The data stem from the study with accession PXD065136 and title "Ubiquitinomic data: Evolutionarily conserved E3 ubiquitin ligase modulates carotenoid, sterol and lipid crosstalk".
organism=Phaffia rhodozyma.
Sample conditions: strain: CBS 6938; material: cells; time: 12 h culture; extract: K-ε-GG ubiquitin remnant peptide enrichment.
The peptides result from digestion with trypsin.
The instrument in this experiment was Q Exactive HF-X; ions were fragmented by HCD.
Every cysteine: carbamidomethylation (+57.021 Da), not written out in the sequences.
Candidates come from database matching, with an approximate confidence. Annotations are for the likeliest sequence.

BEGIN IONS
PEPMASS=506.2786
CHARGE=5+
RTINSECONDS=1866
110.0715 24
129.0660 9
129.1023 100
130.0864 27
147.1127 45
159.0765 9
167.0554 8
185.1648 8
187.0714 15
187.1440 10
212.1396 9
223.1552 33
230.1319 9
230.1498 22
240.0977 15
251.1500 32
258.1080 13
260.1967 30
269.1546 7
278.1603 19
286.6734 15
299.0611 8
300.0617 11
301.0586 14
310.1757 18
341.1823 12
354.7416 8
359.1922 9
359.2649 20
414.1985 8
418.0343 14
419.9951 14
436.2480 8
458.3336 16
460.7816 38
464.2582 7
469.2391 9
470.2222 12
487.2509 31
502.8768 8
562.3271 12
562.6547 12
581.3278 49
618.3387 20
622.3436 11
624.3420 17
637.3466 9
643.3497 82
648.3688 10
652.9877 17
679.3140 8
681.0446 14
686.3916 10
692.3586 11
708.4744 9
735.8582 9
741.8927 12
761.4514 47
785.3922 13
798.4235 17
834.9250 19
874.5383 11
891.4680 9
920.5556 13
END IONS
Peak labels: 147.1127: y1 +K, 260.1967: y2 +I, 359.2649: y3 +V, 458.3336: y4 +V, 708.4744: y6 +HL, 354.7416: y6(2+), 920.5556: y8 +PD, 460.7816: y8(2+), 622.3436: y11(2+) +GEH, 686.3916: y12(2+) +K, 581.3278: y15(3+) +GAK(gg), 624.3420: y16(3+) +E, 643.3497: y17(3+) +G, 681.0446: y18(3+) +L, 230.1498: b2 +TK, 359.1922: b3 +E, 487.2509: b4 +Q, 652.9877: b17(3+), 129.1023: y1-H2O, 130.0864: y1-NH3, 212.1396: b2-H2O, 341.1823: b3-H2O, 469.2391: b4-H2O, 470.2222: b4-NH3, 502.8768: prec-NH3(5+), 129.0660: internal-GA, 159.0765: internal-GE-CO, 187.0714: internal-GE, 223.1552: internal-HL-CO, 240.0977: internal-EQ-H2O, 251.1500: internal-HL, 258.1080: internal-EQ, 110.0715: immonium H
Hits: {"TKEQLGEGAK(gg)KGEHPDHLVVIK": "90%", "TKEQLGEGAKK(gg)GEHPDHLVVIK": "10%"}
The doubt is over which residue is modified.
PTMs: a diglycine remnant of ubiquitin on K10 | Precursor mass error: +0.5 ppm | Matched intensity: 66% | Backbone bonds with an ion: 15 of 21 | Source protein: Inositol-3-phosphate synthase (A0A0F7ST93) | Protein positions: 416-437 | Taxon: Phaffia rhodozyma | Measured neutral mass: 2526.357 Da | Stretches of unproven order: T1-K2, G8-K10, G12-H14, P15-D16